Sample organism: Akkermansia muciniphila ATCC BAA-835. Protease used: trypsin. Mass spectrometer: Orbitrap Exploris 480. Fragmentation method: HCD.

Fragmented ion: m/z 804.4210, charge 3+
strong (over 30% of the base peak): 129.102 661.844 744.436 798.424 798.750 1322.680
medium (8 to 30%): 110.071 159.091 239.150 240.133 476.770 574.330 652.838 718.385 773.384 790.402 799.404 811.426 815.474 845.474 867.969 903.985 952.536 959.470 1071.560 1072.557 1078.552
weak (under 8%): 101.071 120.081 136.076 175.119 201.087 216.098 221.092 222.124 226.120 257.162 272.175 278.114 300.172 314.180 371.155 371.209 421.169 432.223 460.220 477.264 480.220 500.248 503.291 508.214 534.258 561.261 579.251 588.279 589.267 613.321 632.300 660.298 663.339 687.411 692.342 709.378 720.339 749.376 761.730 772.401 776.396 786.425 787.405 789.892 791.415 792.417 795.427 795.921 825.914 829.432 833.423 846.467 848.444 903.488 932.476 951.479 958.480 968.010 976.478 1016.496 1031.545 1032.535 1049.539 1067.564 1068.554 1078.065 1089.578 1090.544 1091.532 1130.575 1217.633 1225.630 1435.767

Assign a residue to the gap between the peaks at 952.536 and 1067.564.
Between the peaks lies a gap of 115.028, matching aspartate (D), for which the residue mass is 115.027.

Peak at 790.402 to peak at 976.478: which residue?
With a residue mass of 186.079, tryptophan (W) matches the gap of 186.076.

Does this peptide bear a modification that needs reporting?
Modifications to report: none.

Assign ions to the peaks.
175.12 (y_1) | 503.29 (y_4) | 574.33 (y_5) | 687.41 (y_6) | 744.44 (y_7) | 815.47 (y_8) | 952.54 (y_9) | 476.77 (y_9++) | 1067.56 (y_10) | 1225.63 (y_12) | 613.32 (y_12++) | 1322.68 (y_13) | 661.84 (y_13++) | 1435.77 (y_14) | 718.39 (y_14++) | 811.43 (y_15++) | 867.97 (y_16++) | 903.49 (y_17++) | 968.01 (y_18++) | 1049.54 (y_19++) | 761.73 (y_21+++) | 257.16 (b_2) | 314.18 (b_3) | 790.40 (b_7) | 976.48 (b_8) | 1089.58 (b_9) | 652.84 (y_13-H2O++) | 709.38 (y_14-H2O++) | 239.15 (b_2-H2O) | 240.13 (b_2-NH3) | 120.08 (b_2-H2O++) | 460.22 (b_4-NH3) | 588.28 (b_5-H2O) | 589.27 (b_5-NH3) | 660.30 (b_6-NH3) | 772.40 (b_7-H2O) | 773.38 (b_7-NH3) | 958.48 (b_8-H2O) | 959.47 (b_8-NH3) | 1071.56 (b_9-H2O) | 1072.56 (b_9-NH3) | 789.89 (b_14-H2O++) | 101.07 (a_1) | 798.42 (prec-H2O+++) | 798.75 (prec-NH3+++) | 201.09 (int EA) | 221.09 (int GY) | 272.18 (int LW-CO) | 300.17 (int LW) | 371.16 (int PGTD) | 371.21 (int ALW) | 421.17 (int GYEA) | 500.25 (int EALW) | 508.21 (int PGTDH) | 579.25 (int PGTDHA) | 110.07 (imm. H) | 136.08 (imm. Y) | 159.09 (imm. W) | 903.99 (y_17++ M+1)

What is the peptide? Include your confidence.
QKGYEALWLPGTDHAGIATQVR (99%)